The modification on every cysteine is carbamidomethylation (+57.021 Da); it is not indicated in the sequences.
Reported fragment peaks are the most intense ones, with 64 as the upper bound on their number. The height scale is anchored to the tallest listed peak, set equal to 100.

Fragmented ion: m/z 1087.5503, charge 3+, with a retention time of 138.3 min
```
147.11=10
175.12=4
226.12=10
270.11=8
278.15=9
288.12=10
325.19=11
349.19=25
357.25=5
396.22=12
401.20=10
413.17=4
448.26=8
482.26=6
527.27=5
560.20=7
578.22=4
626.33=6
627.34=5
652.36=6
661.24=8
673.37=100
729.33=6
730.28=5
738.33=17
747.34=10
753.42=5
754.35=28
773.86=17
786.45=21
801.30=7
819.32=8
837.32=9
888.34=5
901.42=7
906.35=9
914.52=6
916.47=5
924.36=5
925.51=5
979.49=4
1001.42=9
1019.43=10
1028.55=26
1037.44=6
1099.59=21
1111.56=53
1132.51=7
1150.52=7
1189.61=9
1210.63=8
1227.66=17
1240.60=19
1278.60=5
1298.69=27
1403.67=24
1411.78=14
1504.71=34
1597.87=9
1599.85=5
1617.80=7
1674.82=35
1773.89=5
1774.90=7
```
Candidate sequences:
1. ETAEM(ox)TSASILQNTAVSVLAQANQLPQVAMK	0.99
Modified residues: oxidation on M5 | Molecular formula: C137H234N38O49S2 | Calculated mass: 3259.6428 Da | Intensity explained: 51% | Bonds covered: 17 of 30 | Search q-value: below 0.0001 | Neutral mass: 3259.629 Da
Assigned peaks:
ion	m/z
y_1	147.11
internal PQ	226.12
y_2	278.15
internal PQV	325.19
y_3	349.19
internal PQVA	396.22
b_4-H2O	413.17
y_4	448.26
internal PQVAM	527.27
b_5-H2O	560.20
b_5	578.22
b_6-H2O	661.24
y_6	673.37
y_7	786.45
b_8-H2O	819.32
b_8	837.32
b_9-H2O	906.35
b_9	924.36
b_10-H2O	1019.43
y_9	1028.55
b_10	1037.44
y_10	1099.59
b_11-H2O	1132.51
b_11	1150.52
y_11-NH3	1210.63
y_11	1227.66
y_12	1298.69
y_13	1411.78
y_15	1597.87

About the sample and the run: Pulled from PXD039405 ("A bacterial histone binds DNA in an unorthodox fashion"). Protein digestion was performed with trypsin. Ion dissociation was performed by HCD.